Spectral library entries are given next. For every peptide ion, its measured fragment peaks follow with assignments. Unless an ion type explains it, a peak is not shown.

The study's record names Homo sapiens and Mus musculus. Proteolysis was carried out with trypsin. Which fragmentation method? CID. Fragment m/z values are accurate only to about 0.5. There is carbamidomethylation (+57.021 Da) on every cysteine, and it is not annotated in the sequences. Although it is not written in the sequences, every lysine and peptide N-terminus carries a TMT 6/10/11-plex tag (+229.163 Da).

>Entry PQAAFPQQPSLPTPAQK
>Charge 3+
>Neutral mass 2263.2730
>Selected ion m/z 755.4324
mz,int,label
336.7,71,y4++
376.2,68,y1
435.7,197,y6++
549.2,195,b8++
575.5,123,y3 or y9-H2O++
584.3,300,y9++
597.4,99,b4
598.1,97,b9++
632.4,146,b10-H2O++
672.4,80,y4
689.2,999,b11-H2O++
697.8,45,b11++
797.1,27,b13++
852.6,37,y6-H2O
870.5,704,y6
871.5,504,y6 iso1
1097.5,379,b8
1098.5,182,b8 iso1
1167.6,144,y9
1168.6,110,y9 iso1
$$$$
Certainty: confident, 99%